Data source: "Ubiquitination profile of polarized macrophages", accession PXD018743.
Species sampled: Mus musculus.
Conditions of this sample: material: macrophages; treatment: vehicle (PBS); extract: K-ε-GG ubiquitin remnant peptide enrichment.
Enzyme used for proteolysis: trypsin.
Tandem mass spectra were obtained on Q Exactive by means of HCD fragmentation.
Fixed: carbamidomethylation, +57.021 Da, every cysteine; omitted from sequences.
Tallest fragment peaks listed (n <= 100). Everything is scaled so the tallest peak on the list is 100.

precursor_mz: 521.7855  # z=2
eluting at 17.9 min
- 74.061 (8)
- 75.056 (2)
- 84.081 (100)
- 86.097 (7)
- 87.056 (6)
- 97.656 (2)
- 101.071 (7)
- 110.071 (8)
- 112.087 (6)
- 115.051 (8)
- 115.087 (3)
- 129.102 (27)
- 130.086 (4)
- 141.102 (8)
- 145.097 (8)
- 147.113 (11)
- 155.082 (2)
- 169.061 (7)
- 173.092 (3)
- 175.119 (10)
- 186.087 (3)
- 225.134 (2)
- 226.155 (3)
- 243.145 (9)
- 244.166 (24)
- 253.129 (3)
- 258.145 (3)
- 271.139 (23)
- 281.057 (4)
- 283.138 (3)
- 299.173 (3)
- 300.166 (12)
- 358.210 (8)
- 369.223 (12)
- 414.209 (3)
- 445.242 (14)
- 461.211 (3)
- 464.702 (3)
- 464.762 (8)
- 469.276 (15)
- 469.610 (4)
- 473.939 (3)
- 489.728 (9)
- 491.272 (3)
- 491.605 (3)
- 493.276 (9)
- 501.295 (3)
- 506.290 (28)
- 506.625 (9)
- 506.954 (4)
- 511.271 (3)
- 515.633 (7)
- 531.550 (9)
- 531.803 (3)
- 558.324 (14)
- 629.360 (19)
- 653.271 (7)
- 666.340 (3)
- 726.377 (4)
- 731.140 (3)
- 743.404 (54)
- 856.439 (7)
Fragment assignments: y1 at 147.113; y2 at 244.166; y3 at 358.210; y4 at 445.242; y5 at 558.324; y6 at 629.360; y7 at 743.404; y8++ at 493.276; b2 at 300.166; b3 at 414.209; y1-H2O at 129.102; y1-NH3 at 130.086; y2-H2O at 226.155; y7-NH3 at 726.377; b2-NH3 at 283.138; internal-NAL at 299.173; Imm-K-NH3 at 84.081; Imm-L/I at 86.097; Imm-N at 87.056
Putative peptide: GK(+114.04)NALSNPK
Conf.: 0.99
Modifications: a diglycine remnant of ubiquitin on K2 | Calculated monoisotopic mass: 1041.5567 Da | Error: -0.2 ppm | Explained intensity: 54% | Bonds covered: 8 of 8 | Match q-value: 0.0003 | Neutral mass: 1041.556 Da